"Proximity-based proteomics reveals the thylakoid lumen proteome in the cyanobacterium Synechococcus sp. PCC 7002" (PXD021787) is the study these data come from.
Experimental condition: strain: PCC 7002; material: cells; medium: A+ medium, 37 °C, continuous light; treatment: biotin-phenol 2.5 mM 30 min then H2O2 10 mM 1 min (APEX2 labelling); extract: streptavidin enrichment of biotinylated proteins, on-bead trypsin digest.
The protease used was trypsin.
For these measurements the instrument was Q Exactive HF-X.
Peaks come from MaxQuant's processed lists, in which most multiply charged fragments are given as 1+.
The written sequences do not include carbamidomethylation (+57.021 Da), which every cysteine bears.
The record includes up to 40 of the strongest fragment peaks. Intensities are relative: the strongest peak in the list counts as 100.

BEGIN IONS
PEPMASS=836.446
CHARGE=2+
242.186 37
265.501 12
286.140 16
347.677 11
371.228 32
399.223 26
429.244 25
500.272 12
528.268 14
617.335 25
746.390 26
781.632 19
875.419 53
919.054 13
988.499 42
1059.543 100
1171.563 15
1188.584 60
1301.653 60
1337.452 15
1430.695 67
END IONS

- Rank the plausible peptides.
  LKELEALEESGNLAR, probability 99%

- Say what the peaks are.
  y6 = 617.34; y8 = 875.42; y9 = 988.50; y10 = 1059.54; y11 = 1188.58; y12 = 1301.65; y13 = 1430.70; b2 = 242.19; b3 = 371.23; y11-NH3 = 1171.56; KELE internal = 500.27

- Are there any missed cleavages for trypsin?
  Uncut after K2; total 1.

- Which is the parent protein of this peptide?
  Small ribosomal subunit protein uS2 (rpsB, B1XQQ1, Picosynechococcus sp.), residues 114 to 128.

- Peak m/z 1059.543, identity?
  The ion y10 accounts for m/z 1059.543: the last 10 residues (ALEESGNLAR), charge 1+.